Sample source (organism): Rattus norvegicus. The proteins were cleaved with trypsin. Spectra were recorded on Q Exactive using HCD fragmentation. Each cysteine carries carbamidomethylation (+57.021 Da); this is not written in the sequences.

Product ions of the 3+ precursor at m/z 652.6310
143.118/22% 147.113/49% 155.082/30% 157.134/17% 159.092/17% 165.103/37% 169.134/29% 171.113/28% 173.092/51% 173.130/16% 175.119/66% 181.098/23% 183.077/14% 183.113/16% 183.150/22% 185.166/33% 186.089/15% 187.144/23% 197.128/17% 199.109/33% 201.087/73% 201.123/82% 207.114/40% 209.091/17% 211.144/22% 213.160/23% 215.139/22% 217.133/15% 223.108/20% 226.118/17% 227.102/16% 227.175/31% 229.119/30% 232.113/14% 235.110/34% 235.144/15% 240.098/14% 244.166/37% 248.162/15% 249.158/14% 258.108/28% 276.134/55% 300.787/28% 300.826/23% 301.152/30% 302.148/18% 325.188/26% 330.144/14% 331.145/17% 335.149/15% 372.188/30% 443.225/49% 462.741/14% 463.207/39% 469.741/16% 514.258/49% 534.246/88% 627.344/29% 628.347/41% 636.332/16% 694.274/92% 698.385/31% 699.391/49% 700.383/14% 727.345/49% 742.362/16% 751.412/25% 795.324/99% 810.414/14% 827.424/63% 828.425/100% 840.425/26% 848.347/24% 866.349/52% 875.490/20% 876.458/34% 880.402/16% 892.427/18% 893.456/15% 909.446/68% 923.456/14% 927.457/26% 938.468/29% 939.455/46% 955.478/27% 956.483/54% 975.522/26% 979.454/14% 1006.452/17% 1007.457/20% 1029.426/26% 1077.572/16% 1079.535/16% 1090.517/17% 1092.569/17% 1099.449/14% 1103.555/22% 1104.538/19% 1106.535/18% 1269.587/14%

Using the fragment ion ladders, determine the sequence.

The neutral mass is 1954.871 Da for the 3+ precursor at m/z 652.6310.

From the C-terminus, the y series, with water plus one proton (19.018) as its origin:
y1 175.119: +156.101 = R
y2 335.149: +160.030 = C(+57.02)
y3 463.207: +128.058 = Q
y4 534.246: +71.039 = A
y5 694.274: +160.028 = C(+57.02)
y6 795.324: +101.050 = T
y7 866.349: +71.025 = A
y8 1029.426: +163.077 = Y
How far from the last y ion to MH+? 926.45 = a stretch of undetermined residues

Reading from the N-terminal end, the b series starts at a proton (1.007):
b2 211.144: +210.137 = a gap, perhaps L/I + P
b ion 727.345: +516.201 = a stretch of undetermined residues
b ion 840.425: +113.080 = L/I
b ion 927.457: +87.032 = S
b ion 1090.517: +163.060 = Y

These steps get as far as (210.137 Da)(516.201 Da)LSYATCAQCR, leaving the gaps open. Any L could be I.

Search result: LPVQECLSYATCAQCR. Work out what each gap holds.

210.137 Da is LP, whose residues add up to 210.137.
516.201 Da is VQEC[+57.0215], whose residues add up to 516.200.
Calculated mass 1954.870 Da; observed 1954.871 Da.

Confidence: almost certain
Peak annotations:
175.12 → y1
335.15 → y2
463.21 → y3
534.25 → y4
694.27 → y5
795.32 → y6
866.35 → y7
1029.43 → y8
211.14 → b2
727.35 → b6
840.43 → b7
927.46 → b8
1090.52 → b9
848.35 → y7-H2O
909.45 → b8-H2O
183.15 → a2
325.19 → internal PVQ